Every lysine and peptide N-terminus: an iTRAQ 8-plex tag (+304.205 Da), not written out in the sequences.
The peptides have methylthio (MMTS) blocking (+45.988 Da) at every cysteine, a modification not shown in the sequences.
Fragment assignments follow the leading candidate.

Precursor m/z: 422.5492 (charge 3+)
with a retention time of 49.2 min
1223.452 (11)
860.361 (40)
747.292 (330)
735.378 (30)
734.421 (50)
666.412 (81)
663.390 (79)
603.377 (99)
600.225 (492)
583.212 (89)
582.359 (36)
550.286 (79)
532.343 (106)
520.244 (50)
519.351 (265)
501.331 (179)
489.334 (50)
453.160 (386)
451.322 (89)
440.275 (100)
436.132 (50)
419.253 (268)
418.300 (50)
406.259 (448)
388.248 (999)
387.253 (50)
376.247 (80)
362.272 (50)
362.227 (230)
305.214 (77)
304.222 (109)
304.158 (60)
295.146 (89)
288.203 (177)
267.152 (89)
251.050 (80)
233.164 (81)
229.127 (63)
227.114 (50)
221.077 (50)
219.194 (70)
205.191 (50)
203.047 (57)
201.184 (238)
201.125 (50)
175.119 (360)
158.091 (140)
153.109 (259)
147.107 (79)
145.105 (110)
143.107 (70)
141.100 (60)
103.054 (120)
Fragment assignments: 158.09 y1-NH3, 175.12 y1, 304.16 y2, 305.21 cleaved tag, 406.26 b1, 436.13 y3-NH3, 453.16 y3, 501.33 b2-H2O, 600.23 y4, 666.41 b3, 747.29 y5
Proposed sequence: TIFFCER
Confidence in the match: secure, 99%
Explained intensity: 35% | Cleavages seen: 6 of 6 | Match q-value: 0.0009 | Protein: Cadherin-1 (CDH1, P12830) | Species: Homo sapiens | Residues the ladder does not order: none

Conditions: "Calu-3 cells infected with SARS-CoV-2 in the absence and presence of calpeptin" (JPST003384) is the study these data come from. Taxon: Homo sapiens. The sample: strain: Calu-3; material: cells. Digestion enzyme: trypsin. MS used: TripleTOF 5600.